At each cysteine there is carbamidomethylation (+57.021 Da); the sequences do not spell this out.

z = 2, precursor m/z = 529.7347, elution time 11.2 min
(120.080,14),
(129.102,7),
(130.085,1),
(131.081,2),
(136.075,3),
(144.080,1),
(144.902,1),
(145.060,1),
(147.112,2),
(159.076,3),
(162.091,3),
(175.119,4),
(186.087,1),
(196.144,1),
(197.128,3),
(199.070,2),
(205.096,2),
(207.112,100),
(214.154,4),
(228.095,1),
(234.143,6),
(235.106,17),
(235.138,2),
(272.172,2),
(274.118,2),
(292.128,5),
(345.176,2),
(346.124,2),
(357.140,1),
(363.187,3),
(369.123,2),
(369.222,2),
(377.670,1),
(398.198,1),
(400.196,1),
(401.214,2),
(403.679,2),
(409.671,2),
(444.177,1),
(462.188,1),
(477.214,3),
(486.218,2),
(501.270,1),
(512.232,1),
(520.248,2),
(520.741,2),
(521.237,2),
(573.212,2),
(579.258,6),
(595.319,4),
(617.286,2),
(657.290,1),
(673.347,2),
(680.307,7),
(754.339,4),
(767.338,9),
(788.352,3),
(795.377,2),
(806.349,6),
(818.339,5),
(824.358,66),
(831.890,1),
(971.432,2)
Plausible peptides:
1. SFGSTSEESK, probability 99%
Error: -1.5 ppm
Explained intensity: 77%
Cleavages seen: 8 of 9
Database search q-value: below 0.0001
Marked peaks: 120.080: F immonium; 129.102: y1-H2O; 130.085: y1-NH3; 145.060: int. GS; 147.112: y1; 205.096: int. FG; 207.112: a2; 234.143: y2; 235.106: b2; 274.118: b3-H2O; 292.128: b3; 345.176: y3-H2O; 346.124: int. SEE; 363.187: y3; 403.679: y8-H2O++; 477.214: y9-H2O++; 486.218: y9++; 579.258: y5; 680.307: y6; 767.338: y7; 806.349: y8-H2O; 824.358: y8; 971.432: y9

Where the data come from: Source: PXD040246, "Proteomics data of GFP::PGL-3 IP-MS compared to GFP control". This one is from Caenorhabditis elegans. Recorded for this sample: material: embryos; treatment: heat stress (26 °C); extract: GFP-Trap immunoprecipitation. Protein cleavage by trypsin. Instrument: Orbitrap Exploris 480 (fragmentation by HCD).